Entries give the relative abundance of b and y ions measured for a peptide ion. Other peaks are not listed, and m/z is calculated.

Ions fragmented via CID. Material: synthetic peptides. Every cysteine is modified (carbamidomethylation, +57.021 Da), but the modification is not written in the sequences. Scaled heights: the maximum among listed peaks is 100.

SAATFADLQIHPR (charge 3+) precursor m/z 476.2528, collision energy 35
159.076 (6) = b(2)
175.119 (1) = y(1)
205.119 (1) = y(3)++
230.114 (3) = b(3)
261.661 (1) = y(4)++
272.172 (3) = y(2)
325.690 (1) = y(5)++
331.161 (4) = b(4)
382.232 (7) = y(6)++
409.231 (3) = y(3)
439.746 (3) = y(7)++
475.264 (1) = y(8)++
522.315 (2) = y(4)
548.799 (20) = y(9)++
549.267 (13) = b(6)
578.293 (1) = b(11)++
599.322 (21) = y(10)++
626.820 (2) = b(12)++
634.841 (100) = y(11)++
650.373 (1) = y(5)
664.294 (1) = b(7)
670.359 (1) = y(12)++
763.457 (1) = y(6)
777.378 (1) = b(8)
878.484 (1) = y(7)
905.436 (1) = b(9)
949.521 (1) = y(8)

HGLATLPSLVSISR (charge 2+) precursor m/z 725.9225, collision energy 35
262.151 (3) = y(2)
308.172 (8) = b(3)
375.235 (1) = y(3)
379.209 (10) = b(4)
381.229 (1) = y(7)++
389.216 (1) = b(8)++
429.756 (2) = y(8)++
462.267 (11) = y(4)
480.257 (6) = b(5)
486.298 (1) = y(9)++
495.293 (1) = b(10)++
561.336 (3) = y(5)
572.340 (1) = y(11)++
593.341 (35) = b(6)
595.351 (1) = b(12)++
628.882 (1) = y(12)++
657.393 (1) = y(13)++
674.420 (2) = y(6)
690.393 (1) = b(7)
761.452 (3) = y(7)
777.425 (1) = b(8)
858.504 (100) = y(8)
890.509 (2) = b(9)
971.588 (20) = y(9)
989.578 (5) = b(10)
1072.636 (31) = y(10)
1076.610 (1) = b(11)
1143.673 (34) = y(11)
1189.694 (1) = b(12)
1256.757 (21) = y(12)
1276.726 (1) = b(13)
1313.779 (12) = y(13)

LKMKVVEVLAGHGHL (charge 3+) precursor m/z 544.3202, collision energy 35
187.117 (1) = b(3)++
232.124 (2) = y(4)++
242.186 (12) = b(2)
251.165 (2) = b(4)++
260.635 (7) = y(5)++
269.161 (5) = y(2)
296.154 (12) = y(6)++
300.699 (5) = b(5)++
326.182 (10) = y(3)
350.233 (2) = b(6)++
352.696 (16) = y(7)++
373.227 (16) = b(3)
402.230 (20) = y(8)++
463.241 (16) = y(4)
464.288 (31) = b(8)++
466.751 (6) = y(9)++
501.322 (24) = b(4)
516.285 (27) = y(10)++
520.263 (73) = y(5)
556.349 (13) = b(10)++
565.819 (5) = y(11)++
584.860 (5) = b(11)++
591.300 (63) = y(6)
600.390 (6) = b(5)
629.867 (12) = y(12)++
653.389 (9) = b(12)++
681.900 (9) = b(13)++
695.387 (100) = y(13)++
699.459 (10) = b(6)
704.384 (25) = y(7)
750.429 (70) = b(14)++
759.435 (36) = y(14)++
803.452 (7) = y(8)
828.501 (24) = b(7)
927.570 (14) = b(8)
932.495 (3) = y(9)
1031.563 (2) = y(10)
1040.654 (4) = b(9)
1111.691 (2) = b(10)
1130.632 (2) = y(11)
1168.712 (2) = b(11)